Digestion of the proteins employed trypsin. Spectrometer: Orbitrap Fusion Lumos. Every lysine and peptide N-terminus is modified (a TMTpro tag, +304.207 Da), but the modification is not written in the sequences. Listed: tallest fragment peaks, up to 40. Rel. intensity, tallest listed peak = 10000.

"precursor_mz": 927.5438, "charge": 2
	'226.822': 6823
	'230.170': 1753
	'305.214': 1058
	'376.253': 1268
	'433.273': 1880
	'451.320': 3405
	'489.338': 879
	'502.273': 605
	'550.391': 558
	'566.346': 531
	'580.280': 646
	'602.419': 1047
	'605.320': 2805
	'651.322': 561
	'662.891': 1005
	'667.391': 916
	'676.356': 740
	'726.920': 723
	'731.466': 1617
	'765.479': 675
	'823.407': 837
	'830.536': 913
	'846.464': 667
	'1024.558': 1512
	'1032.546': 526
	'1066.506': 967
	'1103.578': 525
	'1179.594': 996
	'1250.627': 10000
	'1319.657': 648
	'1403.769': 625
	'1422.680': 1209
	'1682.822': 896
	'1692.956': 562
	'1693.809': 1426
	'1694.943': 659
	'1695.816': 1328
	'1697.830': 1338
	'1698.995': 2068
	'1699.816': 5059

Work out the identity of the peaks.
- y1 +K, 451.320
- y2 +D, 566.346
- y3 +T, 667.391
- y7, 1024.558
- b1 +A, 376.253
- b2 +L, 489.338
- b3 +L, 602.419
- b4 +E, 731.466
- b5 +V, 830.536
- b11, 1403.769
- whole tag, 305.214

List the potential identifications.
ALLEVSGNVTDK
Match probability: 99%

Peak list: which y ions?
y1, y2, y3 and y7.